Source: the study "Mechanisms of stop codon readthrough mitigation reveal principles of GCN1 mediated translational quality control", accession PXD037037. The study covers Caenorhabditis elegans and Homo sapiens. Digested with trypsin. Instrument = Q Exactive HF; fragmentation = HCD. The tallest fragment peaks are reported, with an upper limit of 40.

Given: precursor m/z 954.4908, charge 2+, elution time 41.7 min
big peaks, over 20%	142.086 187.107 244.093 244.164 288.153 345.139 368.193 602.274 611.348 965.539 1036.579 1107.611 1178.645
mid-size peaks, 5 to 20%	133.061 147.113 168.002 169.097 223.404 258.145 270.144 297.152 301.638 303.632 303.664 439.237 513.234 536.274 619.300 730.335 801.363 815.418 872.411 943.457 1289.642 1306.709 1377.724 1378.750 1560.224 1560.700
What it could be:
1) DQTK[Carboxymethyl]AQAAAPASVPAQAPK (75%)
Measured neutral mass: 1906.967 Da
Annotation:
147.113,y1
169.097,int. AP
187.107,int. SV
244.093,b2
244.164,y2
258.145,int. K[Carboxymethyl]A
270.144,int. TK[Carboxymethyl]-H2O
288.153,int. TK[Carboxymethyl]
297.152,int. PAQ
345.139,b3
368.193,int. PAQA
513.234,b4-H2O
602.274,b5
611.348,y6
730.335,b6
801.363,b7
872.411,b8
943.457,b9
965.539,y10
1036.579,y11
1107.611,y12
1178.645,y13
1306.709,y14
1377.724,y15